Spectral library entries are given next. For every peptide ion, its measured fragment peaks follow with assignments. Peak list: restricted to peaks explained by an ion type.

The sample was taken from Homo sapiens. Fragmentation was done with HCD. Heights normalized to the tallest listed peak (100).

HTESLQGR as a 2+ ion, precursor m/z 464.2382
110.072 100 immonium H
112.088 2 immonium R-NH3
158.094 8 y1-NH3
175.120 21 y1
201.125 2 int SL
211.120 2 a2
215.116 2 y2-NH3
221.105 2 b2-H2O
232.142 6 y2
239.115 23 b2
329.186 2 int SLQ
343.175 7 y3-NH3
360.201 7 y3
455.234 19 prec-H2O^2
473.288 2 y4
560.319 34 y5
671.348 9 y6-H2O
678.323 2 b6-H2O
689.363 38 y6
772.396 5 y7-H2O
790.410 41 y7
Chance of being right: 0.99

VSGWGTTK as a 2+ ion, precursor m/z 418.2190
129.102 6 y1-H2O
130.086 2 y1-NH3
147.112 4 y1
159.091 5 immonium W
159.113 23 a2
169.097 2 b2-H2O
187.107 21 b2
216.113 2 int GW-CO
226.119 2 b3-H2O
230.150 3 y2-H2O
244.107 3 int GW
248.160 8 y2
331.138 2 int SGW
349.208 4 y3
388.161 1 int SGWG
388.221 8 y4-H2O
406.229 17 y4
574.297 1 y5-H2O
592.308 9 y5
631.320 5 y6-H2O
649.329 55 y6
718.350 11 y7-H2O
736.361 100 y7
Chance of being right: 0.99